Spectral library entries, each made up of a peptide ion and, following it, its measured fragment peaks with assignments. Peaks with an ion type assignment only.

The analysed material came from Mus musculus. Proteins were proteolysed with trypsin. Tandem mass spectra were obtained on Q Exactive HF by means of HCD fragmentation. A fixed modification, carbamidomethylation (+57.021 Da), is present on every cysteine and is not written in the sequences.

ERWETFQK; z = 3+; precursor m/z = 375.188
120.081 ... 100.0 = imm(F)
129.102 ... 63.3 = y1-H2O
130.086 ... 30.4 = y1-NH3
147.112 ... 37.8 = y1
159.091 ... 37.8 = imm(W)
257.160 ... 26.0 = y2-H2O
258.144 ... 49.3 = y2-NH3
268.140 ... 50.3 = b2-H2O
269.123 ... 30.8 = b2-NH3
275.170 ... 14.7 = y2
276.134 ... 16.4 = int FQ
286.150 ... 27.9 = b2
422.238 ... 22.9 = y3
454.214 ... 23.3 = b3-H2O
523.286 ... 16.2 = y4
573.277 ... 9.7 = a4
583.259 ... 11.1 = b4-H2O
601.270 ... 14.0 = b4
Conf.: very high